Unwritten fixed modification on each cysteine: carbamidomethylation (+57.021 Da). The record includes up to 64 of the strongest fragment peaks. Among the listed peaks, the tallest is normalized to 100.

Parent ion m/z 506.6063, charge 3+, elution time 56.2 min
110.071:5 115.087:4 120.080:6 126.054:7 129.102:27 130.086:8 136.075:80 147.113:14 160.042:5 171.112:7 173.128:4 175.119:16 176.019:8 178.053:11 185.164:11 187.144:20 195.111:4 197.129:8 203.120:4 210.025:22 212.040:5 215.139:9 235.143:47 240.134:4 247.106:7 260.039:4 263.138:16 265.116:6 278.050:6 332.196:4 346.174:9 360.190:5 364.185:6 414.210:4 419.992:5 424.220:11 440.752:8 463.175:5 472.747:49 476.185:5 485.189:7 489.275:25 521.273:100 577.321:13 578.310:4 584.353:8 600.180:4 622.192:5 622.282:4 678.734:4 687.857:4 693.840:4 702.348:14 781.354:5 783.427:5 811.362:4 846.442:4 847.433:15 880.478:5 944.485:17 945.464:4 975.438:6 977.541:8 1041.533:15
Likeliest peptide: VYTIPPPKEQM(+15.99)AK
Probability correct: 99%
Modifications: oxidation on M11
Intensity explained: 67%
Backbone bonds with an ion: 8 of 12
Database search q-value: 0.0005
Measured neutral mass: 1516.797 Da
Peptide ends: one end was not made by the enzyme
Peak identities:
147.113: y(1)
622.282: y(5)
847.433: y(7)
424.220: y(7)^2
944.485: y(8)
472.747: y(8)^2
1041.533: y(9)
521.273: y(9)^2
263.138: b(2)
364.185: b(3)
577.321: b(10)^2
129.102: y(1)-H2O
130.086: y(1)-NH3
977.541: y(9)-CH4SO
489.275: y(9)-CH4SO^2
346.174: b(3)-H2O
235.143: a(2)
187.144: internal TI-CO
195.111: internal PP
197.129: internal TI-H2O
215.139: internal TI
247.106: internal YT-H2O
265.116: internal YT
136.075: Imm-Y

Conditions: Species listed for the study: Homo sapiens and Mus musculus. The sample was digested using trypsin. Source instrument: Q Exactive.